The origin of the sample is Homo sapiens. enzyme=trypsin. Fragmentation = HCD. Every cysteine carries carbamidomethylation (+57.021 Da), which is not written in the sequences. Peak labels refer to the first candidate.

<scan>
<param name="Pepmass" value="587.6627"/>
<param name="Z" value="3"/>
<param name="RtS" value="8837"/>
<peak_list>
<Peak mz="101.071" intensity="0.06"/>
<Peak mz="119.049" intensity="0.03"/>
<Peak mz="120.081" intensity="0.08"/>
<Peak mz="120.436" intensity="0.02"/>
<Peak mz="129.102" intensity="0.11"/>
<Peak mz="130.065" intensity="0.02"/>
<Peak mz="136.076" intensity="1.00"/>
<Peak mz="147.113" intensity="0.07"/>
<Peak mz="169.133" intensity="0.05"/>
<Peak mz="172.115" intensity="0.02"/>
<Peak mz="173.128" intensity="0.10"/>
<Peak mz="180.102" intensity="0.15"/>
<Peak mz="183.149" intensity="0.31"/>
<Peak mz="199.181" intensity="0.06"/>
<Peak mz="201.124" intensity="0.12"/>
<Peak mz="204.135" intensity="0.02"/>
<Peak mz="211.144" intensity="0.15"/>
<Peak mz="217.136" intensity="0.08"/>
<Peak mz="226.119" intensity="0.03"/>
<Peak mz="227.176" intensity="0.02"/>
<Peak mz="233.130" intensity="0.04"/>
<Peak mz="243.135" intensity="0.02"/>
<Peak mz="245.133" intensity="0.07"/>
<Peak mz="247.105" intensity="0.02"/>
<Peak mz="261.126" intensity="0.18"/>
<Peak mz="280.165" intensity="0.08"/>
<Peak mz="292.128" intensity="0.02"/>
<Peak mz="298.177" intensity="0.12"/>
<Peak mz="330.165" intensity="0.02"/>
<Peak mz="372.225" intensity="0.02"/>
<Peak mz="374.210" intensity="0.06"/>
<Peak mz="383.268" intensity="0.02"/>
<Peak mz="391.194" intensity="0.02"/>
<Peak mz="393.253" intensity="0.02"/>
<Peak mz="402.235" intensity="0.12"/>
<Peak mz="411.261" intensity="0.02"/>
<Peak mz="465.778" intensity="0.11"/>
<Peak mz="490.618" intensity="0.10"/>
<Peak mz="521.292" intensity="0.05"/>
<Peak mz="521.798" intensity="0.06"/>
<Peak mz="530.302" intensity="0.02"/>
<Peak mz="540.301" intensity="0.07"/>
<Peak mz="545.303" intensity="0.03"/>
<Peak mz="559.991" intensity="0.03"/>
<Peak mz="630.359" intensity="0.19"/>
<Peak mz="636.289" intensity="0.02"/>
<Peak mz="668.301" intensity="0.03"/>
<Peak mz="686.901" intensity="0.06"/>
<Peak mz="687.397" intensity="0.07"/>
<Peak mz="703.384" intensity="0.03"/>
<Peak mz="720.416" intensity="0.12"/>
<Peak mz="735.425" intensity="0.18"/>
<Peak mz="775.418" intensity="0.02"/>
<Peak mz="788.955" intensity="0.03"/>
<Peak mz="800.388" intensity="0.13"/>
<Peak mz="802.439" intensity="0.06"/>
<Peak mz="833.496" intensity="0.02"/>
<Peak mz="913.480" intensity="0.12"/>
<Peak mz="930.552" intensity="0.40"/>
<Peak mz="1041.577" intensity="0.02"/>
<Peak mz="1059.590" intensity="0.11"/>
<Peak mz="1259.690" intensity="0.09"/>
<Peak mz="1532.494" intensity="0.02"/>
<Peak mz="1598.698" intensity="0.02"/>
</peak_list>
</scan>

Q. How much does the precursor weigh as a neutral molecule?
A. Evaluating 3 × (m/z − 1.00728) gives 1759.966 Da.

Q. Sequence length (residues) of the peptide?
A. It has 16 residues.

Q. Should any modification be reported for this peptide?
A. No modification to report.

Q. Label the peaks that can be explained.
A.
ion	m/z
y1 +K	147.113
y6	720.416
y7 +I	833.496
y8 +P	930.552
y8(2+)	465.778
y9 +E	1059.590
y9(2+)	530.302
y11 +SI	1259.690
y11(2+)	630.359
y12(2+) +L	686.901
y13(2+) +P	735.425
y13(3+)	490.618
b3 +GAY	292.128
b10	1041.577
y1-H2O	129.102
y3-NH3	391.194
y6-NH3	703.384
y9-H2O(2+)	521.292
a2	101.071
LS-CO internal	173.128
PL-CO internal	183.149
LS internal	201.124
PL internal	211.144
IE internal	243.135
PLS-H2O internal	280.165
PLS internal	298.177
SIE internal	330.165
YPL internal	374.210
PLSI internal	411.261
PLSIE internal	540.301
Imm-F	120.081
Imm-Y	136.076
y12(2+) isotope	687.397

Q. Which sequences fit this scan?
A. GAYPLSIEPIGVRFNK (99%)